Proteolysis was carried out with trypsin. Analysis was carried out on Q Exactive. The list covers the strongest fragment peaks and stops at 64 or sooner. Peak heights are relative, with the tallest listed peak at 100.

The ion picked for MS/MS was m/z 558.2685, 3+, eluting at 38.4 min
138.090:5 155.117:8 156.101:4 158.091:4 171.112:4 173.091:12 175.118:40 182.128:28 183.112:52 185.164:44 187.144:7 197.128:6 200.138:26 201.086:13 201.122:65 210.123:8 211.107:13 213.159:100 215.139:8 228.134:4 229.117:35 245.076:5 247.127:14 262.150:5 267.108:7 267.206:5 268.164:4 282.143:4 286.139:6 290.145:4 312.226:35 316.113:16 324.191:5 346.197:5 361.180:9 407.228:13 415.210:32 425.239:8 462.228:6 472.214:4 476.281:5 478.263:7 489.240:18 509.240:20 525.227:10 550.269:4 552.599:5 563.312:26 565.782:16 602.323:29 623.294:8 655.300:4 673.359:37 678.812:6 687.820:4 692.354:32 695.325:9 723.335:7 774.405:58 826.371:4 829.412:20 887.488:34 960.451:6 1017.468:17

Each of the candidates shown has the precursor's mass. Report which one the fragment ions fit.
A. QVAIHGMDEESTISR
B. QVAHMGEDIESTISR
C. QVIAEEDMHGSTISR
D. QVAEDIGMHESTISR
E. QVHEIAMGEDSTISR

D

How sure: confident
Annotation:
y1: 175.118
y2: 262.150
y4: 476.281
y5: 563.312
y6: 692.354
y7: 829.412
y7++: 415.210
y8: 960.451
y9: 1017.468
y9++: 509.240
y10++: 565.782
y11++: 623.294
y12++: 687.820
y13++: 723.335
b2: 228.134
y1-NH3: 158.091
y8-NH3++: 472.214
y12-H2O++: 678.812
b2-H2O: 210.123
b2-NH3: 211.107
b3-NH3: 282.143
b5-H2O: 525.227
b8-H2O: 826.371
a2: 200.138
int(DIG): 286.139
int(AED): 316.113